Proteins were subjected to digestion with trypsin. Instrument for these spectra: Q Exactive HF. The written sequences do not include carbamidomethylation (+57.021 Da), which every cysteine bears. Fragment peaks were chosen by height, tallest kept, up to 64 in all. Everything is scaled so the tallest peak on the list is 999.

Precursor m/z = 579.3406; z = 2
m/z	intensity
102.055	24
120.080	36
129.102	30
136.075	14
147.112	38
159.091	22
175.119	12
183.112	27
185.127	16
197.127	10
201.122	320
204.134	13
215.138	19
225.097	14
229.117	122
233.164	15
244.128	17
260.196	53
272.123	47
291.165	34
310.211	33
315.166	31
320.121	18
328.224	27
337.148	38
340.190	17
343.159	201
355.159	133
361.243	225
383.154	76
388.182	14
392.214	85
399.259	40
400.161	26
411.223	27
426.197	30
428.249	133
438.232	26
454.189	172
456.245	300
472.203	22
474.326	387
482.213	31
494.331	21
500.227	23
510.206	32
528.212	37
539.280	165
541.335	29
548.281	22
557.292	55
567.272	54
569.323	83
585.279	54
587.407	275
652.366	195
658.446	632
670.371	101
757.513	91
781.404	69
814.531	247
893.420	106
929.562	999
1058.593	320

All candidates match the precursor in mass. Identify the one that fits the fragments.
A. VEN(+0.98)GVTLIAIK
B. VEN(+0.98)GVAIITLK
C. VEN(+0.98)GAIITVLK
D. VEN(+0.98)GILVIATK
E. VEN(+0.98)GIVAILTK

VEN(+0.98)GVAIITLK, candidate B. Matched b and y ion counts: 9 for A, 12 for B, 9 for C, 6 for D and 8 for E.

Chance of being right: 99%
Explained peaks: 147.112 is y1, 260.196 is y2, 361.243 is y3, 474.326 is y4, 587.407 is y5, 658.446 is y6, 757.513 is y7, 814.531 is y8, 929.562 is y9, 1058.593 is y10, 229.117 is b2, 500.227 is b5, 129.102 is y1-H2O, 399.259 is y8-NH3^2, 383.154 is b4-H2O, 201.122 is a2, 185.127 is internal AI, 197.127 is internal IT-H2O, 215.138 is internal IT, 272.123 is internal N(+0.98)GV, 343.159 is internal N(+0.98)GVA, 102.055 is imm(E)